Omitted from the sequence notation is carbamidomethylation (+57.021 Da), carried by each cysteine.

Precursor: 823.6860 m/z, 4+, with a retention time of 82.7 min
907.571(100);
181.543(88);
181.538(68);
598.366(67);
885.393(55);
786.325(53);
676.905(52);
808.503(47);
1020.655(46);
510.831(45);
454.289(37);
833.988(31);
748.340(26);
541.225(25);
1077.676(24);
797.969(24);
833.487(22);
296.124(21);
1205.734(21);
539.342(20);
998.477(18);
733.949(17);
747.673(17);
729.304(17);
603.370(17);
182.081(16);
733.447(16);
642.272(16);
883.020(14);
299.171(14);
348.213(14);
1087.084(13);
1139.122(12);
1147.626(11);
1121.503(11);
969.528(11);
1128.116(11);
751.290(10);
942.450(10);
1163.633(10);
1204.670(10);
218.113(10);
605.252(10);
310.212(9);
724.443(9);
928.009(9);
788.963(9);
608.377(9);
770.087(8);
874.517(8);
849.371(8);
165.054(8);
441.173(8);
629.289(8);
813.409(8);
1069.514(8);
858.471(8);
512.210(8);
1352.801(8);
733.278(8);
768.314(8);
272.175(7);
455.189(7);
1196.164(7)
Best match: RIQSIPLVIGQFLEAVDQNTAIVGSTTGSNY
Confidence in the match: 99%
PTMs: none | Formula: C145H235N39O48 | Monoisotopic mass: 3290.7147 Da | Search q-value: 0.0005 | Protein: 26S proteasome regulatory subunit 6B (PSMC4, P43686) | Organism: Homo sapiens
Ions assigned: y1+ at 182.081 | y2+ at 296.124 | internal IGQ at 299.171 | internal PLV at 310.212 | b6++ at 348.213 | b8++ at 454.289 | b9++ at 510.831 | b10++ at 539.342 | y5+ at 541.225 | b5+ at 598.366 | b11++ at 603.370 | internal PLVIGQ at 608.377 | y6+ at 642.272 | b12++ at 676.905 | b13-H2O++ at 724.443 | y7+ at 729.304 | b13++ at 733.447 | b13++ iso1 at 733.949 | y8-H2O+ at 768.314 | y8+ at 786.325 | b14-H2O++ at 788.963 | b14++ at 797.969 | b7+ at 808.503 | b15++ at 833.487 | b15++ iso1 at 833.988 | b16++ at 883.020 | y9+ at 885.393 | b8+ at 907.571 | y10+ at 998.477 | b9+ at 1020.655 | y11+ at 1069.514 | b10+ at 1077.676 | b21-NH3++ at 1139.122 | b21++ at 1147.626 | b11+ at 1205.734 | b12+ at 1352.801

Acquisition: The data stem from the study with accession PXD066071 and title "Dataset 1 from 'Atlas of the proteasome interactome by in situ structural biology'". The sample material stems from Homo sapiens. The protease here was trypsin. Spectra were acquired on Orbitrap Eclipse.